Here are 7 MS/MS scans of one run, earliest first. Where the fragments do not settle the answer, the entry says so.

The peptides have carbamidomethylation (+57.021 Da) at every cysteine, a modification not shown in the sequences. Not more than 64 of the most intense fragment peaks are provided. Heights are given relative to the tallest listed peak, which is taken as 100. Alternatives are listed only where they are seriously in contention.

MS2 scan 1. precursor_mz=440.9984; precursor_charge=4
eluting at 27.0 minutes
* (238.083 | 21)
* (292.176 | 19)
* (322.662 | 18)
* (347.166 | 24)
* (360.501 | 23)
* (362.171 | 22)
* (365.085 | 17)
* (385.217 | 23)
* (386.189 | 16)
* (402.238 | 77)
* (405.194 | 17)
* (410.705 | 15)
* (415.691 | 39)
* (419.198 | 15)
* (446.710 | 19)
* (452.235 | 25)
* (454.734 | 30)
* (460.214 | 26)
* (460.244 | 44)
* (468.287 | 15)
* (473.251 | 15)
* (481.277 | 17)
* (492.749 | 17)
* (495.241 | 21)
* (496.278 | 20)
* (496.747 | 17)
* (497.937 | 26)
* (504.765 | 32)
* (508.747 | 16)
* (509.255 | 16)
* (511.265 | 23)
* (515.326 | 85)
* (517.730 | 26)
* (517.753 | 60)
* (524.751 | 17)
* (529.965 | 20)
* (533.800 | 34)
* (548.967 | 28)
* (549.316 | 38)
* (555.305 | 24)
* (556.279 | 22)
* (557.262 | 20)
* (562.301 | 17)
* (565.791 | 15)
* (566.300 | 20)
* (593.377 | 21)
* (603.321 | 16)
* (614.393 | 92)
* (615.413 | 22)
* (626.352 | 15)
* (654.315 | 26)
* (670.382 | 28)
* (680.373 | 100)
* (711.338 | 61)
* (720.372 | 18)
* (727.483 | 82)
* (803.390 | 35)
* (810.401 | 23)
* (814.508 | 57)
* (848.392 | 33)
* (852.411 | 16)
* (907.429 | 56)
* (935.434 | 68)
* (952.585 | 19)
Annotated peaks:
385.217,y3-NH3
402.238,y3
508.747,b10-H2O++
515.326,y4
517.753,b10++
533.800,y9++
614.393,y5
654.315,PRPSTD internal
680.373,b13++
727.483,y6
810.401,b8
814.508,y7
Best hit: VGPRPSTDHSLVLLNR, fairly confident
Chemical formula: C76H129N25O23; Precursor mass error: -2.7 ppm

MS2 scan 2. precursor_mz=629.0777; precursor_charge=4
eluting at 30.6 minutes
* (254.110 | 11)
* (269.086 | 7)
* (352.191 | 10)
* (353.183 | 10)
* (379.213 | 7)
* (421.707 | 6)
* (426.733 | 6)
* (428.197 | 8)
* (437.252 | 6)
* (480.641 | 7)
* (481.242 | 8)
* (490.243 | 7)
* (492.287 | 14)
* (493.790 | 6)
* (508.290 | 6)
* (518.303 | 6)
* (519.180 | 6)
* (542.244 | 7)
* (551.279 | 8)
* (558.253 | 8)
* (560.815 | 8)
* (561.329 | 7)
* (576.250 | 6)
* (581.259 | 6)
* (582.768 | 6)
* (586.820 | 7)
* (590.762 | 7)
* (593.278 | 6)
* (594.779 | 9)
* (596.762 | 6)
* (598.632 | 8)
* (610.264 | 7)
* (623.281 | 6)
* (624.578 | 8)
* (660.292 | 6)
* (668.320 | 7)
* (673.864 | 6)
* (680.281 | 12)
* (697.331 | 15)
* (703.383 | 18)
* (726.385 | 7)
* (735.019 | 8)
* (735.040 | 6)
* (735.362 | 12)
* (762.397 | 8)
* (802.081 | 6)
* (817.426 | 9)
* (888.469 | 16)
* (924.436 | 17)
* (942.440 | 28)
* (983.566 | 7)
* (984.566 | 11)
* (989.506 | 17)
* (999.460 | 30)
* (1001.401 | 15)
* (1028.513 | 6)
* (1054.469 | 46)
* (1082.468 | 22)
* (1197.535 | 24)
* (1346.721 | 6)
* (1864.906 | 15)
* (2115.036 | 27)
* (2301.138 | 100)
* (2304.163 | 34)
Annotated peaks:
437.252,VSHL internal
492.287,y9++
518.303,b5-H2O
551.279,y20++++
560.815,y10++
598.632,y16+++
624.578,precursor-H2O++++
673.864,y12++
697.331,b13++
817.426,y15++
924.436,y17-NH3++
983.566,y9
989.506,y18++
1346.721,y12
1864.906,y17
2115.036,y19
2301.138,y21
Best hit: LVVSHLACADTPEHPLNATQLAR, fairly confident
Chemical formula: C108H177N33O34S; Precursor mass error: -1.6 ppm

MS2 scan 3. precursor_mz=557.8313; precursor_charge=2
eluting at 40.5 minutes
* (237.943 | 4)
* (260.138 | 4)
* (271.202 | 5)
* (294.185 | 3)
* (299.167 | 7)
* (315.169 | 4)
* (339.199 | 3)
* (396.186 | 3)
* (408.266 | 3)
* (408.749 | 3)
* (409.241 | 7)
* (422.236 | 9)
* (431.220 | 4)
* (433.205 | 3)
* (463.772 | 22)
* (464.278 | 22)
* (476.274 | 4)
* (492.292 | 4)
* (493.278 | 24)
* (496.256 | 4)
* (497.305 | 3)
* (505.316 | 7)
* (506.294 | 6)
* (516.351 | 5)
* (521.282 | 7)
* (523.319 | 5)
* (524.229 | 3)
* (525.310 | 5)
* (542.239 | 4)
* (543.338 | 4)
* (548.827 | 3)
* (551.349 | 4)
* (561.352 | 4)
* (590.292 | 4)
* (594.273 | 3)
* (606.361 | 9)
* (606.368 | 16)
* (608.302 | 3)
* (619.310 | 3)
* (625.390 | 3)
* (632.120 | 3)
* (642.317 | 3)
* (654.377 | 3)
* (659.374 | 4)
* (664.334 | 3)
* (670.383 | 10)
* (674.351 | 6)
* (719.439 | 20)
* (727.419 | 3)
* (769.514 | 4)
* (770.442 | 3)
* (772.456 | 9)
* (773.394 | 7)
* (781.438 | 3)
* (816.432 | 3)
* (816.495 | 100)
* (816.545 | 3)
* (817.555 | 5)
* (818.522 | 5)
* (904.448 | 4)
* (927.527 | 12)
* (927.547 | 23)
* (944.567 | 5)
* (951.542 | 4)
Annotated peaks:
299.167,b3
339.199,IQP internal
408.749,y7++
422.236,y3
464.278,y8-NH3++
493.278,y4
548.827,precursor-H2O++
606.361,y5
719.439,y6
816.495,y7
927.527,y8-NH3
944.567,y8
951.542,b9-NH3
Best hit: GIQPLIAFQK, confident
Chemical formula: C53H87N13O13; Precursor mass error: -5.9 ppm

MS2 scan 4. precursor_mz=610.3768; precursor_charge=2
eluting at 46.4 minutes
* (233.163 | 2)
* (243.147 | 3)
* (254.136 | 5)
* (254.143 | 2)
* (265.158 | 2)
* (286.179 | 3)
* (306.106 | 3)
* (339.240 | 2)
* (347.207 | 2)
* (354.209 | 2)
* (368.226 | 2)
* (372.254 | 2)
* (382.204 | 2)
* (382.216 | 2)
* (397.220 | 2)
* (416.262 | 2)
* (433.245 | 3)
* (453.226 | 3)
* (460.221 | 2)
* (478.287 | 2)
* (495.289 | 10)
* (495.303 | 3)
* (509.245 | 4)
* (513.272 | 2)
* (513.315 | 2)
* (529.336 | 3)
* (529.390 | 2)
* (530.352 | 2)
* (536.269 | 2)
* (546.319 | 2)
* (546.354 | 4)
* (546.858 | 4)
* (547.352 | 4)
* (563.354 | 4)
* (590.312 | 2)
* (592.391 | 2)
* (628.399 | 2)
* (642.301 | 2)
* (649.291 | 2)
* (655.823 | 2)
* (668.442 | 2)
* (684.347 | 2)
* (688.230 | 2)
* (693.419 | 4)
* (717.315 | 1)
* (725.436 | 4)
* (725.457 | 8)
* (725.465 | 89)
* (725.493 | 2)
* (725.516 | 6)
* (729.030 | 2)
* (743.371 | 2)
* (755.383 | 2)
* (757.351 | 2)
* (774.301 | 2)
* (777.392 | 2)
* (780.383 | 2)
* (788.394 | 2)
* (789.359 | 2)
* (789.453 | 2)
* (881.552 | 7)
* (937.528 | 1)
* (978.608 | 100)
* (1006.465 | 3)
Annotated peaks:
416.262,y4
495.289,b6
529.336,y5
546.354,y11++
546.858,y11++ isotope
563.354,PGVPVI internal
725.465,y7
881.552,y9
978.608,y10
Best hit: GALPGVPVIGIAR, confident
Chemical formula: C56H98N16O14; Precursor mass error: -4.7 ppm

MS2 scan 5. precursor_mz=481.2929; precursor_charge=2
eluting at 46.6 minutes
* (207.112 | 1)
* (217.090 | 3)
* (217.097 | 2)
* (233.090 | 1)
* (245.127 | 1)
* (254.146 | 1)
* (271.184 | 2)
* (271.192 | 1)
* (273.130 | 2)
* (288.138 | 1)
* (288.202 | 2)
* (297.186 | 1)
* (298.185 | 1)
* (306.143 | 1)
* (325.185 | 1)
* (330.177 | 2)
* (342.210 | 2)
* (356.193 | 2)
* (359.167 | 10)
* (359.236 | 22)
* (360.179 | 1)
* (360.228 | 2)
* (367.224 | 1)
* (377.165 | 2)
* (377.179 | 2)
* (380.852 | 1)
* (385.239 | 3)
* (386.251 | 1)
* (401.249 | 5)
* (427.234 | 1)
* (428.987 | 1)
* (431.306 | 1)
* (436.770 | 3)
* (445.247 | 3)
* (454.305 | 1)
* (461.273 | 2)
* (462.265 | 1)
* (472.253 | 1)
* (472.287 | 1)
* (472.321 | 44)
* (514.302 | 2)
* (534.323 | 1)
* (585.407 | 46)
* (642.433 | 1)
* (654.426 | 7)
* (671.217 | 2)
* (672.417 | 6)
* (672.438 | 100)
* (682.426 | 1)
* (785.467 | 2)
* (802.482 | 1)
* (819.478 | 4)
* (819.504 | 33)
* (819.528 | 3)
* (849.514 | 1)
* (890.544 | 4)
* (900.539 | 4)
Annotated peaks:
288.202,y2
306.143,AFS internal
342.210,y3-NH3
359.167,b4-H2O
359.236,y3
377.179,b4
385.239,SILA internal
401.249,y7-H2O++
436.770,y8-H2O++
461.273,FSIL internal
472.253,b5-H2O
472.287,precursor-H2O++
472.321,y4
585.407,y5
654.426,y6-H2O
672.438,y6
802.482,y7-NH3
819.504,y7
890.544,y8
Best hit: AAFSILAIR, confident
Chemical formula: C45H76N12O11; Precursor mass error: -4.6 ppm

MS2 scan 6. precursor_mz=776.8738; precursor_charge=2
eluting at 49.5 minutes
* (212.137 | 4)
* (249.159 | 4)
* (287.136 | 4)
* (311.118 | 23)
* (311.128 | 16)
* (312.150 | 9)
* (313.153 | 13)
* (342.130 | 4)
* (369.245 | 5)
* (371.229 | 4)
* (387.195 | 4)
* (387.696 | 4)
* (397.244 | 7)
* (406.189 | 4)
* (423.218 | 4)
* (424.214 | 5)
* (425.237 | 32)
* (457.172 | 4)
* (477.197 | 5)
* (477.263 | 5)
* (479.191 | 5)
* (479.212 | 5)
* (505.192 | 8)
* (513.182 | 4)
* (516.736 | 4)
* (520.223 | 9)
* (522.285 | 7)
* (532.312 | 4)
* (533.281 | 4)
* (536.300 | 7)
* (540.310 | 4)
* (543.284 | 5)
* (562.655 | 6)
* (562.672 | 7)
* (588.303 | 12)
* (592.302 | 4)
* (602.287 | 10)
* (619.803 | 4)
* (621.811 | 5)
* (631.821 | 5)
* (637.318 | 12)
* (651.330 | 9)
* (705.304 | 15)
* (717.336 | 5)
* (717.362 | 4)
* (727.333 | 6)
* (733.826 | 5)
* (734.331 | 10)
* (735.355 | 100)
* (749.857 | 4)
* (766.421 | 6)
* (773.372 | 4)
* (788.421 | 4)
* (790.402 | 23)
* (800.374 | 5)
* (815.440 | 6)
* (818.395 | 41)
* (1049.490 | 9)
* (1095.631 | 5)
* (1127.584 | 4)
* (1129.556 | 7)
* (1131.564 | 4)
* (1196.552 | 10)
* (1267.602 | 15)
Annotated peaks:
311.128,y2
342.130,DPE internal
424.214,y3
479.212,b4
505.192,YDPE internal
588.303,PVDIY internal
705.304,b6
717.336,y6-H2O
735.355,y6
790.402,a7
800.374,b7-H2O
818.395,b7
1129.556,b10
Best hit: TVYDPEIPVDIYE, leaning

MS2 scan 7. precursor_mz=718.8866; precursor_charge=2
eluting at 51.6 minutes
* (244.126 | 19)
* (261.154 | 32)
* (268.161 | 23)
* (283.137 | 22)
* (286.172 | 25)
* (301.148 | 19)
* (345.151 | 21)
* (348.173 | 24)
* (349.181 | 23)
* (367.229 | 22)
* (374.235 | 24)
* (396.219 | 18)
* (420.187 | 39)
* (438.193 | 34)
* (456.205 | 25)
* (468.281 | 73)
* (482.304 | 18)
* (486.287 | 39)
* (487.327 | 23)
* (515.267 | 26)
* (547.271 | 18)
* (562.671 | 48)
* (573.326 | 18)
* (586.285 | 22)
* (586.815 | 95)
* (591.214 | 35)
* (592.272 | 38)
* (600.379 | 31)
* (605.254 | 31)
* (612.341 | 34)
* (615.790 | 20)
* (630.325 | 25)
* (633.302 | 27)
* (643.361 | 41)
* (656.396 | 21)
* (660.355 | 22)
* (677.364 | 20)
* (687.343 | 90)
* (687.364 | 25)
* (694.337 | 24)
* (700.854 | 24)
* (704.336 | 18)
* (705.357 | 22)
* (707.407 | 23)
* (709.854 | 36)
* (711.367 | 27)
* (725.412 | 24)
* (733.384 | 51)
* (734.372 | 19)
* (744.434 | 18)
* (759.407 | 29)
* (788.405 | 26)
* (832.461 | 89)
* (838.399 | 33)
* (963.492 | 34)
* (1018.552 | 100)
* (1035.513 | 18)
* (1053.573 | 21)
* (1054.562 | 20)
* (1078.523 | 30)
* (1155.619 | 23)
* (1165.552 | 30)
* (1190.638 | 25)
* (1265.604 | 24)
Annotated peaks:
244.126,AAT internal
268.161,b3-H2O
286.172,b3
301.148,GAAT internal
348.173,y3
367.229,b4-H2O
468.281,b5-H2O
486.287,b5
547.271,y6
656.396,b7
694.337,y7
725.412,b8-H2O
838.399,y9
1018.552,b11
1190.638,b13
Best hit: IATVTLGSFGAATID, confident
Chemical formula: C64H105N15O22; Precursor mass error: +1.9 ppm

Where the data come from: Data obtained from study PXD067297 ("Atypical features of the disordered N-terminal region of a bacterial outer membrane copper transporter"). The sample was sourced from Caulobacter vibrioides NA1000. Sample conditions: strain: NA1000; medium: PYE. Enzyme used for proteolysis: trypsin. Which instrument? timsTOF Pro.